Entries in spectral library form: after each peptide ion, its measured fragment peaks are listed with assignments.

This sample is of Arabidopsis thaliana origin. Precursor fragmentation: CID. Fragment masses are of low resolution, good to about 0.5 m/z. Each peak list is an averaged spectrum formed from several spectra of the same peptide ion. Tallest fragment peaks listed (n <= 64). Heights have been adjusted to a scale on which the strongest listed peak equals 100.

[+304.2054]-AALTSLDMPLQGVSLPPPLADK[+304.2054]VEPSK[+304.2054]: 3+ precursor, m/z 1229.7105
560.4 / 6% <b3+>,
635.3 / 10% <y3+>,
648.6 / 11% <y6++>,
661.6 / 6%,
752.2 / 25% <b12++>,
753.1 / 5%,
843.5 / 7% <b6-H2O+>,
861.5 / 7% <b6+>,
895.1 / 6% <y11++>,
934.9 / 6%,
943.6 / 100%,
944.3 / 80%,
976.6 / 35% <b7+>,
977.6 / 13% <b7+ isotope>,
1000.4 / 10% <y13++>,
1043.6 / 11% <y14++>,
1044.6 / 5%,
1107.6 / 44% <b8+>,
1108.7 / 14% <b8+ isotope>,
1109.6 / 7%,
1122.0 / 12% <y16++>,
1178.1 / 5%,
1208.3 / 5%,
1209.0 / 7%,
1251.8 / 10%,
1252.8 / 8%,
1291.0 / 16% <y19++>,
1295.9 / 5% <y6+>,
1296.8 / 5% <y6+ isotope>,
1317.8 / 4% <b10+>,
1356.6 / 25% <y20++>,
1357.5 / 5%,
1394.4 / 6%,
1445.8 / 6% <b11+>,
1446.7 / 5% <b11+ isotope>,
1527.3 / 14% <b24++>,
1565.1 / 5%,
1581.9 / 8%,
1583.0 / 5%,
1602.0 / 9% <b13+>,
1603.0 / 9% <b13+ isotope>,
1658.0 / 5%,
1668.0 / 5%,
1684.2 / 5%,
1691.1 / 5%,
1692.0 / 12% <y10+>,
1692.8 / 19%,
1693.6 / 5%,
1734.4 / 4%,
1735.4 / 11%,
1762.3 / 5%,
1772.7 / 6%,
1784.0 / 23% <b15-H2O+>,
1785.0 / 18% <b15-H2O+ isotope>,
1786.2 / 11%,
1789.1 / 6% <y11+>,
1801.5 / 7%,
1802.2 / 24%,
1803.2 / 13%,
1804.0 / 8%,
1885.4 / 11%,
1886.2 / 42% <y12+>,
1887.1 / 35% <y12+ isotope>,
1888.2 / 14%
P(correct): 0.99

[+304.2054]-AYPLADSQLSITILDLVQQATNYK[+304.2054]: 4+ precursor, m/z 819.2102
376.3 / 17% <b1+>,
451.4 / 38% <y1+>,
511.6 / 19%,
539.2 / 54% <b2+>,
566.9 / 16%,
575.7 / 18%,
578.8 / 12% <y7++>,
612.3 / 12%,
614.4 / 39% <y2+>,
615.5 / 12% <y2+ isotope>,
632.6 / 100%,
648.4 / 12%,
667.0 / 39%,
675.8 / 12%,
685.0 / 13% <y9++>,
705.2 / 16%,
723.3 / 32%,
724.1 / 28%,
728.4 / 16% <y3+>,
733.7 / 26%,
742.3 / 45%,
743.1 / 26%,
748.3 / 24%,
749.4 / 40% <b4+>,
774.1 / 27%,
783.1 / 40% <b12++>,
784.0 / 18%,
784.7 / 13%,
790.1 / 29%,
792.4 / 12%,
794.7 / 23%,
798.9 / 49% <y11++>,
799.6 / 36%,
806.0 / 20%,
830.7 / 72% <b13-H2O++>,
839.7 / 15% <b13++>,
844.0 / 15%,
853.7 / 18%,
855.7 / 30% <y12++>,
881.8 / 18%,
888.3 / 12%,
889.3 / 21%,
895.9 / 33% <b14++>,
896.5 / 25%,
897.2 / 21%,
906.1 / 56% <y13++>,
906.9 / 15%,
935.8 / 25%,
942.3 / 15%,
953.4 / 14%,
954.2 / 12%,
962.7 / 24% <y14++>,
997.3 / 25%,
1006.0 / 49% <y15++>,
1006.7 / 53%,
1009.9 / 17% <b16++>,
1010.7 / 17%,
1019.6 / 19%,
1059.5 / 22% <b17++>,
1060.2 / 43%,
1062.9 / 48% <y16++>,
1150.6 / 17% <b8+>,
1223.4 / 28% <b20++>,
1263.4 / 14% <y20++ or b9+>
P(correct): 0.99

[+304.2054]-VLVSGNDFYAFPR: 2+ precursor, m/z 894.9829
376.3 / 14% <a1+>,
383.5 / 9%,
404.3 / 38% <b1+>,
419.4 / 10% <y3+>,
451.5 / 17%,
490.5 / 10% <y4+>,
508.3 / 8%,
517.5 / 22% <b2+>,
567.4 / 11%,
588.4 / 10% <a3+>,
616.6 / 37% <b3+>,
647.2 / 9%,
653.4 / 9% <y5+>,
703.4 / 15% <b4+>,
723.2 / 8%,
725.5 / 28%,
753.1 / 9%,
787.9 / 11%,
796.6 / 17%,
800.5 / 71% <y6+>,
801.5 / 24% <y6+ isotope>,
802.5 / 11%,
809.3 / 11%,
810.3 / 14%,
861.0 / 11%,
863.6 / 9%,
871.4 / 9%,
874.4 / 10% <b6+>,
876.4 / 13%,
884.4 / 19%,
886.0 / 31% <precursor-H2O++>,
974.9 / 30%,
977.7 / 13%,
989.7 / 58% <b7+>,
990.8 / 13% <b7+ isotope>,
1001.7 / 19%,
1023.6 / 21%,
1086.4 / 20% <y9+>,
1087.5 / 11% <y9+ isotope>,
1090.7 / 9%,
1091.5 / 10%,
1141.7 / 10%,
1173.6 / 76% <y10+>,
1174.5 / 33% <y10+ isotope>,
1175.7 / 27%,
1187.3 / 13%,
1188.2 / 14%,
1221.8 / 18%,
1229.5 / 22%,
1230.5 / 21%,
1272.6 / 48% <y11+>,
1273.7 / 25% <y11+ isotope>,
1337.7 / 10%,
1368.0 / 9%,
1369.8 / 8%,
1370.7 / 12% <b10+>,
1385.7 / 100% <y12+>,
1386.8 / 53% <y12+ isotope>,
1387.8 / 25%,
1483.8 / 11%,
1484.7 / 55%,
1485.7 / 46%,
1486.8 / 21%,
1571.0 / 18%
P(correct): 0.99